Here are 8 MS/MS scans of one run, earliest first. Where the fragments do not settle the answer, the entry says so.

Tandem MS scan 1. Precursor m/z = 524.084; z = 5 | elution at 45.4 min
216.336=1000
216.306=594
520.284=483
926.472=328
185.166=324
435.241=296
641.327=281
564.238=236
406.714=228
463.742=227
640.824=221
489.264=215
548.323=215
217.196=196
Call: IVKDNQIHM(ox)ANLAIIGGHSVN(deam)GVAK (confidence 55%)
Identified fragments:
m/z 185.166: a2
m/z 406.714: y8++
m/z 463.742: y10++
m/z 489.264: y5
m/z 520.284: y11++
m/z 640.824: b11++
m/z 641.327: b11++ M+1
m/z 926.472: y10

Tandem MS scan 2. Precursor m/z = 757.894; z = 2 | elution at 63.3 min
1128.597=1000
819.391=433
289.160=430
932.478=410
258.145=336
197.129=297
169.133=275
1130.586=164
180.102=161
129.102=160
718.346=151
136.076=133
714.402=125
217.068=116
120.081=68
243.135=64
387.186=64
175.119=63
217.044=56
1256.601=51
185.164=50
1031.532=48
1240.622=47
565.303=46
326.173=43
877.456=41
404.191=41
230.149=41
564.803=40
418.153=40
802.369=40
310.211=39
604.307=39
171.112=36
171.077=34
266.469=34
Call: SGLEPVITNSLN(deam)NR (confidence 95%)
Identified fragments:
m/z 169.133: internal PV-CO
m/z 171.112: internal GL
m/z 175.119: y1
m/z 197.129: internal PV
m/z 230.149: a3
m/z 243.135: internal LE
m/z 258.145: b3
m/z 289.160: y2
m/z 310.211: internal PVI
m/z 326.173: internal EPV
m/z 387.186: b4
m/z 404.191: y3
m/z 564.803: y10++
m/z 565.303: b6-H2O
m/z 604.307: y5
m/z 718.346: y6
m/z 802.369: y7-NH3
m/z 819.391: y7
m/z 932.478: y8
m/z 1128.597: y10
m/z 1240.622: y11-NH3

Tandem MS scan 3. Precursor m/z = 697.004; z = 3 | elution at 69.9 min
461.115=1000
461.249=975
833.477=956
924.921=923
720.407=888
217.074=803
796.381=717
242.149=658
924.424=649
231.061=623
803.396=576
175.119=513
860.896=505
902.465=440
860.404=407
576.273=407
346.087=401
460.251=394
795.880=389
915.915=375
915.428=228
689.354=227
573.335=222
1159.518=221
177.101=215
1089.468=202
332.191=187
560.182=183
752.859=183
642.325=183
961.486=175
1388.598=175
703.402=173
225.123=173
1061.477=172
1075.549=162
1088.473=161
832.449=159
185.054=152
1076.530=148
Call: none found

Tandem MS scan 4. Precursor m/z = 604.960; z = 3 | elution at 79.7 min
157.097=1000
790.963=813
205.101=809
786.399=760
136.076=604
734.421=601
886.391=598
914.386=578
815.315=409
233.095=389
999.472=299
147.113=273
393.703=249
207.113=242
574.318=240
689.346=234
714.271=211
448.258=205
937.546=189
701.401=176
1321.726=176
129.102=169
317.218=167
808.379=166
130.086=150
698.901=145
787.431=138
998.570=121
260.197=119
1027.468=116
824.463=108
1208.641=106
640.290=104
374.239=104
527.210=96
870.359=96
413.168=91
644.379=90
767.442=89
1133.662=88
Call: YANLDDTVIPDAENLK + a sodium ion in place of a proton (+21.982 Da) (site open) (confidence 90%)
Identified fragments:
m/z 129.102: y1-H2O
m/z 130.086: y1-NH3
m/z 136.076: immonium Y
m/z 147.113: y1
m/z 207.113: a2
m/z 260.197: y2
m/z 374.239: y3
m/z 393.703: y7++
m/z 413.168: internal PDAE
m/z 527.210: internal PDAEN
m/z 574.318: y5
m/z 640.290: internal PDAENL
m/z 689.346: y6
m/z 714.271: b6
m/z 786.399: y7
m/z 815.315: b7
m/z 886.391: a8
m/z 914.386: b8
m/z 999.472: a9
m/z 1027.468: b9

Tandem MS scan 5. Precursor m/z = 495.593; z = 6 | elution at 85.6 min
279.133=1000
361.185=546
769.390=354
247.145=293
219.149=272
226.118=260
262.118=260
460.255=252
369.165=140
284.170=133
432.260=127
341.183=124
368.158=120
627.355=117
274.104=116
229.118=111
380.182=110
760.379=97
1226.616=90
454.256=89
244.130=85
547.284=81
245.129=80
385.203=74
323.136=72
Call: VFNVLGDTIDLDKPFAEDAERQPIHK via the M+1 peak (confidence 90%)
Identified fragments:
m/z 219.149: a2
m/z 226.118: internal QP
m/z 229.118: internal ID
m/z 244.130: internal DK
m/z 245.129: internal PF
m/z 247.145: b2
m/z 262.118: internal FN
m/z 274.104: internal GDT
m/z 284.170: y2
m/z 341.183: internal DKP
m/z 361.185: b3
m/z 385.203: internal VLGD
m/z 432.260: a4
m/z 454.256: y7++
m/z 460.255: b4
m/z 547.284: y9++
m/z 760.379: y13-H2O++
m/z 769.390: y13++

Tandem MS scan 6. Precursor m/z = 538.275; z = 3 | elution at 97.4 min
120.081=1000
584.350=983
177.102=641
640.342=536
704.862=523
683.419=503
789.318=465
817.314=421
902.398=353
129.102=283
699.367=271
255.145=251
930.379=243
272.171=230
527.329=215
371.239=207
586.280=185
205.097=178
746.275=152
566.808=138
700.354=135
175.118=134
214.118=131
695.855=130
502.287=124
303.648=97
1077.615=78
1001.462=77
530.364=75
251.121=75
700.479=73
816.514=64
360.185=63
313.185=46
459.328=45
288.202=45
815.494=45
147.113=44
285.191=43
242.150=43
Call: GFEFENAIVGGVVPR and a sodium ion in place of a proton (+21.982 Da), position not fixed by the fragments (confidence 90%)
Identified fragments:
m/z 120.081: immonium F
m/z 175.118: y1
m/z 177.102: a2
m/z 205.097: b2
m/z 214.118: internal VGG
m/z 255.145: y2-NH3
m/z 272.171: y2
m/z 313.185: internal VGGV
m/z 371.239: y3
m/z 527.329: y5
m/z 566.808: y11++
m/z 584.350: y6
m/z 640.342: y12++
m/z 683.419: y7
m/z 695.855: y13-H2O++
m/z 704.862: y13++
m/z 746.275: b6
m/z 789.318: a7
m/z 817.314: b7

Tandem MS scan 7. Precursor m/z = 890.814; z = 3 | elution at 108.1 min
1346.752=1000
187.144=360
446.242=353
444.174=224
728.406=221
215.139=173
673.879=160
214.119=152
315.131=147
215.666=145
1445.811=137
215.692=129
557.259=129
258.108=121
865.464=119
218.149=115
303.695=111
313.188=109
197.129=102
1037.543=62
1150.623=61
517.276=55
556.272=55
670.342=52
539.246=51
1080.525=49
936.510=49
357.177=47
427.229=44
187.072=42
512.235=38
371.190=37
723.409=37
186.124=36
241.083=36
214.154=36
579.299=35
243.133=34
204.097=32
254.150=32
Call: N(deam)AQEILENVNVVPVLTAHPTQVQR (confidence 95%)
Identified fragments:
m/z 186.124: internal NV-CO
m/z 187.072: b2
m/z 187.144: internal LT-CO
m/z 197.129: internal VP
m/z 214.119: internal NV
m/z 215.139: internal LT
m/z 243.133: internal EI
m/z 258.108: internal QE
m/z 313.188: internal VNV
m/z 315.131: b3
m/z 357.177: internal LEN
m/z 371.190: internal QEI
m/z 427.229: internal NVNV
m/z 444.174: b4
m/z 539.246: b5-H2O
m/z 557.259: b5
m/z 670.342: b6
m/z 673.879: y12++
m/z 723.409: y13++
m/z 728.406: y6
m/z 865.464: y7
m/z 936.510: y8
m/z 1037.543: y9
m/z 1150.623: y10
m/z 1346.752: y12
m/z 1445.811: y13

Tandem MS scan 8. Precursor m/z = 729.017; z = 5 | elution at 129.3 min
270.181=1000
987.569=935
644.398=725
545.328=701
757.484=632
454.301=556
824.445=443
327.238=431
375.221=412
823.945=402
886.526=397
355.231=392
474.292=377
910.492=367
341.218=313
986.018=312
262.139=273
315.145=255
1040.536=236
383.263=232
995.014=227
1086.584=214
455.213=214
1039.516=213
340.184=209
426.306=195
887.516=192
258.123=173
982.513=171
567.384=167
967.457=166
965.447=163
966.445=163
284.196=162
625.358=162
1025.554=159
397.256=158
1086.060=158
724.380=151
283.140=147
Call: AIGLVIPELN(deam)GKLDGAAQRVPVPTGSVTELVAVLDK (confidence 60%) or AIGLVIPELNGKLDGAAQRVPVPTGSVTELVAVLDK via the M+1 peak (confidence 20%) or AIGLVIPELNGKLDGAAQ(deam)RVPVPTGSVTELVAVLDK (confidence 5%)
Identified fragments, assuming the first:
m/z 262.139: y2
m/z 270.181: internal GLV
m/z 284.196: internal IGL
m/z 327.238: a4
m/z 340.184: internal IPE
m/z 355.231: b4
m/z 375.221: y3
m/z 383.263: internal IGLV
m/z 426.306: a5
m/z 454.301: b5
m/z 455.213: internal PELN(deam)
m/z 474.292: y4
m/z 545.328: y5
m/z 567.384: b6
m/z 644.398: y6
m/z 757.484: y7
m/z 886.526: y8
m/z 987.569: y9
m/z 1025.554: y30+++

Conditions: The sample was obtained from Streptococcus mutans serotype C. Recorded for this sample: material: cytoplasmic membrane; medium: Terleckyj defined medium; genotype: srtA deletion. Digestion: trypsin. The instrument used was Q Exactive HF.